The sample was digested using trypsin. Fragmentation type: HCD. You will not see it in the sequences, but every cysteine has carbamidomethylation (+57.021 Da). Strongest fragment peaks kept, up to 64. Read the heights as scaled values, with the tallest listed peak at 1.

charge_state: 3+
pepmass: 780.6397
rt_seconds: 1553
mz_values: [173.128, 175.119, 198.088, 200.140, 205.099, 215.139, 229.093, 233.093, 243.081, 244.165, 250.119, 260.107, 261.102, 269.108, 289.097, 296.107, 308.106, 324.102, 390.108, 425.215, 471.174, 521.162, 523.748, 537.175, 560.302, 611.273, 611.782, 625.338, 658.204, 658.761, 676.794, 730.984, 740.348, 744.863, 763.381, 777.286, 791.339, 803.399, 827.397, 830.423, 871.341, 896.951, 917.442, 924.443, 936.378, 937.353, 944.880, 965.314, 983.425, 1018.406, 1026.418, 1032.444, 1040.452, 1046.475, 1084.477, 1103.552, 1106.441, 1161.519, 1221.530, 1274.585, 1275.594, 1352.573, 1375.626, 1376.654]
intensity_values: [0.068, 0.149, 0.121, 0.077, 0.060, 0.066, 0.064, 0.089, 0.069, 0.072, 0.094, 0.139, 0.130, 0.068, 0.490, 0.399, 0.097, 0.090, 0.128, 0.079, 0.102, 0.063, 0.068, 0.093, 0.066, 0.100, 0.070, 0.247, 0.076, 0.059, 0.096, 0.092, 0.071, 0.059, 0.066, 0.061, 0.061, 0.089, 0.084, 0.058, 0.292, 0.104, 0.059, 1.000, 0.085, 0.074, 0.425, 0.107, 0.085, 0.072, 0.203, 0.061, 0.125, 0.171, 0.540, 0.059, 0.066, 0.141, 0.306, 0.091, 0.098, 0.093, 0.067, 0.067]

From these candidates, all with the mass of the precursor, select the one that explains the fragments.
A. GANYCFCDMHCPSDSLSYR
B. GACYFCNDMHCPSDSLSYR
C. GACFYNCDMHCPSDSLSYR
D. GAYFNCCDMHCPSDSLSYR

B, peptide GACYFCNDMHCPSDSLSYR. Per candidate, the matched b and y ions number 12 for A, 17 for B, 15 for C and 12 for D.

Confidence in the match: 99%
What each peak is: y1 (175.119) | a3 (261.102) | MH internal (269.108) | b3 (289.097) | CY-28 internal (296.107) | FC internal (308.106) | CY internal (324.102) | CND internal (390.108) | y3 (425.215) | CYF internal (471.174) | FCND internal (537.175) | y10^2+ (611.273) | y5 (625.338) | y11^2+ (676.794) | y6 (740.348) | y13^2+ (791.339) | y7 (827.397) | y14^2+ (871.341) | y8 (924.443) | y15-17^2+ (936.378) | y15^2+ (944.880) | y16^2+ (1026.418) | y9 (1084.477) | y17^2+ (1106.441) | y10 (1221.530) | y11 (1352.573)